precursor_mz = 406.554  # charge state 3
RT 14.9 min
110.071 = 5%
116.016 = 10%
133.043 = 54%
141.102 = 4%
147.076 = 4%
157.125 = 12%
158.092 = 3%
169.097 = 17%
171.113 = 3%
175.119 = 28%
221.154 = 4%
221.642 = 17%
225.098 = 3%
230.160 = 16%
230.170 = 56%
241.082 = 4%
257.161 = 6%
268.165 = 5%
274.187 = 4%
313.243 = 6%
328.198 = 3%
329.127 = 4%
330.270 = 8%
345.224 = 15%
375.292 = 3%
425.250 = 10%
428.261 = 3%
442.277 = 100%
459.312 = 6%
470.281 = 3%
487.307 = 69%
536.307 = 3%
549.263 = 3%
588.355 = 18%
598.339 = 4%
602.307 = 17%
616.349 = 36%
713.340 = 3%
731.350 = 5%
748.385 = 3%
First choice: K(tmt)EEC(cam)PAVR [probable]
Modified residues: a TMT 6/10/11-plex tag on K1 and carbamidomethylation on C4; Share of listed intensity explained: 86%; Cleavages seen: 6 of 7; Source protein: Protein disulfide-isomerase (P4hb, P09103); Organism: Mus musculus
What each peak is:
110.071 = 5% n/a
116.016 = 10% n/a
133.043 = 54% imm C(cam)
141.102 = 4% internal-PA-CO
147.076 = 4% n/a
157.125 = 12% n/a
158.092 = 3% y(1)-NH3
169.097 = 17% internal-PA
171.113 = 3% internal-AV
175.119 = 28% y(1)
221.154 = 4% n/a
221.642 = 17% y(4)++
225.098 = 3% n/a
230.160 = 16% n/a
230.170 = 56% cleaved tag
241.082 = 4% n/a
257.161 = 6% y(2)-NH3
268.165 = 5% internal-PAV
274.187 = 4% y(2)
313.243 = 6% n/a
328.198 = 3% y(3)-NH3
329.127 = 4% internal-C(cam)PA
330.270 = 8% a(1)
345.224 = 15% y(3)
375.292 = 3% n/a
425.250 = 10% y(4)-NH3
428.261 = 3% n/a
442.277 = 100% y(4)
459.312 = 6% a(2)
470.281 = 3% b(2)-NH3
487.307 = 69% b(2)
536.307 = 3% n/a
549.263 = 3% n/a
588.355 = 18% a(3)
598.339 = 4% b(3)-H2O
602.307 = 17% y(5)
616.349 = 36% b(3)
713.340 = 3% y(6)-H2O
731.350 = 5% y(6)
748.385 = 3% n/a

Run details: The sample material stems from Mus musculus. The sample: strain: C57BL/6N; sex: male and female mixed in TMT set. The proteins were cleaved with trypsin. Mass spectrometer: Orbitrap Exploris 240. Fragmentation method: HCD.